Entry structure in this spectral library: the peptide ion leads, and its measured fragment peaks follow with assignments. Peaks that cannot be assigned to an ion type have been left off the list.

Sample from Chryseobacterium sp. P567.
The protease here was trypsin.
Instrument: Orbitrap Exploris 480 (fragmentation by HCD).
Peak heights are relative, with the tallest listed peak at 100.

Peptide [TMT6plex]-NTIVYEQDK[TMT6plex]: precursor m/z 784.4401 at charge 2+
136.075 : 3 immonium Y, 230.170 : 100 tag ion, 316.218 : 11 a1, 344.213 : 35 b1, 376.275 : 96 y1, 417.265 : 16 a2, 427.250 : 5 b2-H2O, 445.260 : 57 b2
491.302 : 17 y2, 530.350 : 19 a3, 540.334 : 9 b3-H2O, 558.344 : 64 b3, 601.349 : 3 y3-H2O, 602.333 : 5 y3-NH3, 619.361 : 28 y3, 629.415 : 7 a4
657.412 : 69 b4, 730.393 : 4 y4-H2O, 748.404 : 27 y4, 775.434 : 20 p-H2O²⁺, 775.927 : 33 p-NH3²⁺, 792.479 : 5 a5, 820.475 : 23 b5, 911.465 : 62 y5
921.528 : 3 a6, 949.518 : 24 b6, 1010.534 : 53 y6, 1077.578 : 9 b7, 1123.617 : 20 y7, 1164.615 : 3 a8, 1175.583 : 4 b8-NH3, 1192.602 : 34 b8
1224.666 : 18 y8
How sure: near certain, 99%

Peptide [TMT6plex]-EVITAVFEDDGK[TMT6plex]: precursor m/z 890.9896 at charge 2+
120.081 : 16 immonium F, 171.113 : 8 AV internal, 230.170 : 100 tag ion, 331.218 : 16 a1, 359.213 : 58 b1, 376.276 : 30 y1, 430.286 : 17 a2, 433.297 : 90 y2
458.281 : 63 b2, 548.325 : 33 y3, 571.365 : 46 b3, 663.351 : 16 y4, 672.414 : 34 b4, 725.438 : 10 b5-H2O, 743.450 : 42 b5, 792.394 : 17 y5
842.518 : 42 b6, 881.982 : 9 p-H2O²⁺, 939.461 : 40 y6, 989.582 : 12 b7, 1038.529 : 25 y7, 1109.564 : 24 y8, 1118.628 : 11 b8, 1210.613 : 38 y9
1233.654 : 13 b9, 1323.699 : 24 y10, 1348.683 : 25 b10, 1422.768 : 17 y11
How sure: near certain, 99%

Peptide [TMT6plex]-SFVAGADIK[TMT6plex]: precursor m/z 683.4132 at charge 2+
120.081 : 6 immonium F, 230.170 : 100 tag ion, 289.208 : 9 a1, 317.203 : 31 b1, 376.276 : 52 y1, 436.276 : 14 a2, 464.272 : 37 b2, 489.360 : 71 y2
535.345 : 17 a3, 563.340 : 42 b3, 604.388 : 12 y3, 634.377 : 21 b4, 674.408 : 13 p-H2O²⁺, 675.424 : 8 y4, 691.397 : 9 b5, 732.446 : 32 y5
734.441 : 4 a6, 762.434 : 11 b6, 803.482 : 43 y6, 877.461 : 60 b7, 902.552 : 17 y7, 990.546 : 13 b8, 1049.622 : 14 y8
How sure: near certain, 99%

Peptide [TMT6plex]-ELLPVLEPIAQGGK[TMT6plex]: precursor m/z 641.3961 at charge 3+
169.133 : 4 PV-CO internal, 183.149 : 48 LP-CO internal, 197.128 : 4 PV internal, 200.103 : 6 AQ internal, 211.144 : 27 LP internal, 215.139 : 2 LE-CO internal, 217.152 : 3 y2²⁺, 230.170 : 12 tag ion
243.134 : 7 LE internal, 282.181 : 14 PIA internal, 309.693 : 2 y4²⁺, 310.212 : 3 LPV internal, 331.217 : 2 a1, 340.187 : 2 LEP internal, 345.210 : 1 y5²⁺, 359.213 : 11 b1
376.275 : 9 y1, 410.240 : 5 PIAQ internal, 433.297 : 20 y2, 439.255 : 6 PVLE internal, 441.767 : 1 y7-NH3²⁺, 444.303 : 4 a2, 450.279 : 13 y7²⁺, 472.297 : 28 b2
490.318 : 85 y3, 557.386 : 5 a3, 585.380 : 100 b3, 600.365 : 5 y4-H2O, 601.350 : 13 y4-NH3, 618.377 : 41 y4, 672.387 : 3 y5-NH3, 682.433 : 8 b4
689.414 : 63 y5, 753.506 : 10 a5, 781.501 : 88 b5, 802.497 : 8 y6, 866.591 : 4 a6, 882.525 : 2 y7-NH3, 894.584 : 29 b6, 899.549 : 29 y7
995.630 : 6 a7, 1023.627 : 61 b7, 1028.591 : 2 y8
How sure: near certain, 99%

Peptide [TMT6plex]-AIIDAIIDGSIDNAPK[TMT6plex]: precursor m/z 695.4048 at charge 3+
201.124 : 6 SI internal, 229.118 : 9 ID internal, 230.077 : 3 DN internal, 230.170 : 24 tag ion, 237.168 : 5 y2²⁺, 242.077 : 3 DGS-H2O internal, 260.088 : 3 DGS internal, 286.139 : 4 IDG internal
301.115 : 3 DNA internal, 301.207 : 5 b1, 373.173 : 3 IDGS internal, 376.276 : 38 y1, 414.294 : 7 b2, 473.328 : 100 y2, 527.375 : 8 b3, 544.366 : 12 y3
641.385 : 4 y4-NH3, 642.402 : 29 b4, 658.409 : 15 y4, 713.439 : 68 b5, 756.409 : 7 y5-NH3, 773.435 : 19 y5, 798.529 : 4 a6, 826.521 : 61 b6
939.606 : 13 b7, 1054.631 : 9 b8, 1145.597 : 3 y9, 1180.680 : 8 b10-H2O
How sure: near certain, 99%